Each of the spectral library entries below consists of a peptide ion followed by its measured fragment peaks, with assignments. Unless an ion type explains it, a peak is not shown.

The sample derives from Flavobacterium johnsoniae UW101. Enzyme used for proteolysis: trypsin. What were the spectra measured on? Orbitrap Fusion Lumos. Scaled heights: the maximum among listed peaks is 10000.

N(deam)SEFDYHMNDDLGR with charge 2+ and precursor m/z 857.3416
820.359 10000 (y7) / 957.417 8569 (y8) / 345.223 6704 (y3) / 689.319 4729 (y6) / 1120.478 4592 (y9) /
1235.506 3862 (y10) / 314.097 3535 (b3-H2O) / 460.250 3218 (y4) / 479.212 2308 (y8²⁺) / 332.108 1812 (b3) /
1382.571 1425 (y11) / 175.118 1342 (y1) / 301.128 1262 (internal YH) / 894.321 1224 (b7) / 799.828 1000 (y13²⁺) /
479.175 978 (b4) / 594.203 952 (b5) / 203.065 892 (b2) / 560.743 892 (y9²⁺) / 232.139 876 (y2) /
185.055 851 (b2-H2O) / 618.258 808 (y10²⁺) / 692.291 796 (y11²⁺ iso1) / 575.276 790 (y5) / 848.831 765 (prec-NH3²⁺) /
940.393 720 (y8-NH3) / 691.792 717 (y11²⁺) / 217.081 692 (internal SE) / 757.264 684 (b6) / 848.333 672 (prec-H2O²⁺) /
1369.454 637 (b11) / 175.070 634 (a2) / 866.327 607 (a7) / 803.332 576 (y7-NH3) / 1254.435 553 (b10) /
672.293 535 (y6-NH3)
Estimated probability: 0.99